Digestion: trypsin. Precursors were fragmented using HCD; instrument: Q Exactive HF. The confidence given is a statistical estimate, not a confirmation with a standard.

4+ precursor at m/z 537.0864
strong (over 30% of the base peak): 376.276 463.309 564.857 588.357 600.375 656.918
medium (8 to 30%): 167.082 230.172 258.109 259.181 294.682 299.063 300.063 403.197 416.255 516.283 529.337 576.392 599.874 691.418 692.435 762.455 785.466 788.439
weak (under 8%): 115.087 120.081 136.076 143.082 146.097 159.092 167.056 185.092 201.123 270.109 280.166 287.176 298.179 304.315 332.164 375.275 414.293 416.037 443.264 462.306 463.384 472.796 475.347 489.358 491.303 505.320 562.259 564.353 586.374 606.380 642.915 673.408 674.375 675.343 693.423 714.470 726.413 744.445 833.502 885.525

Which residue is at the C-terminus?
Lysine, i.e. K.

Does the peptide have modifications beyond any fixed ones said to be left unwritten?
Yes. What should be reported: a TMT 6/10/11-plex tag on the N-terminus, a TMT 6/10/11-plex tag on K2 and a TMT 6/10/11-plex tag on K14.

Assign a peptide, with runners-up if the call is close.
(tmt)-EK(tmt)DILAAIAADLSK(tmt)
Posterior probability: 99%

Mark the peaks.
internal-AA-CO (115.087) | internal-AA (143.082) | internal-LS (201.123) | whole tag (230.172) | internal-AAD (258.109) | y1 (376.276) | b3²⁺ (416.255) | y2 (463.309) | b4²⁺ (472.796) | b5²⁺ (529.337) | b6²⁺ (564.857) | y3 (576.392) | internal-K(tmt)DI (586.374) | b7²⁺ (600.375) | b8²⁺ (656.918) | y4-H2O (673.408) | y4 (691.418) | b9²⁺ (692.435) | y5-H2O (744.445) | y5 (762.455) | b11²⁺ (785.466) | y6 (833.502) | b13²⁺ (885.525)

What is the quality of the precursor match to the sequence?
We calculate m/z 537.0829, so the error is +6.5 ppm.